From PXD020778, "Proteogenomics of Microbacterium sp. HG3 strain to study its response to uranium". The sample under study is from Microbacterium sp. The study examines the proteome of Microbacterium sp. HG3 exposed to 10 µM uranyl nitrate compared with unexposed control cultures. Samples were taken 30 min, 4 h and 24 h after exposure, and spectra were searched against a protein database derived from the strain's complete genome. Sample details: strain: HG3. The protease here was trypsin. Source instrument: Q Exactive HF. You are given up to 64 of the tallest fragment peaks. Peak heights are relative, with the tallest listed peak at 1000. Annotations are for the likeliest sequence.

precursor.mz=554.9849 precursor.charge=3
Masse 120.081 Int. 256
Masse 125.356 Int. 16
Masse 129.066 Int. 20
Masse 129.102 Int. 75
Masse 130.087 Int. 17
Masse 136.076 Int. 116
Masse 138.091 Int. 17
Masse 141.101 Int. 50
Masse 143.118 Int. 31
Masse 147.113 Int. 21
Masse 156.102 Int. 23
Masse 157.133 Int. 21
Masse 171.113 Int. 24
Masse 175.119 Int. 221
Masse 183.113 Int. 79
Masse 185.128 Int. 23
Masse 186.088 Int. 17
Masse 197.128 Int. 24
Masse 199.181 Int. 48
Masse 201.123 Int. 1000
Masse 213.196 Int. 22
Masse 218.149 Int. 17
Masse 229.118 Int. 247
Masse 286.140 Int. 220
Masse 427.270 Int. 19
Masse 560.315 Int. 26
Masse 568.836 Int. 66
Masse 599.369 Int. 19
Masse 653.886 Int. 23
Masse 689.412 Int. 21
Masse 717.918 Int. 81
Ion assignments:
129.066	int GA
143.118	int LG-CO
157.133	int AL-CO
171.113	int LG
175.119	y1
185.128	int AL
186.088	int GAG
201.123	a2
229.118	b2
286.140	b3
568.836	y11^2
653.886	y13^2
689.412	y14^2
717.918	y15^2
Call: DLGAGLGVGGHLTALRR
Chance of being right: 0.90
Chemical formula: C71H123N25O21
Mass error: +0.2 ppm
Matched intensity: 70%
Cleavages seen: 5 of 16
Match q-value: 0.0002
Measured neutral mass: 1661.933 Da
Order not shown by the fragments: D1-L2, G5-L6, G7-R16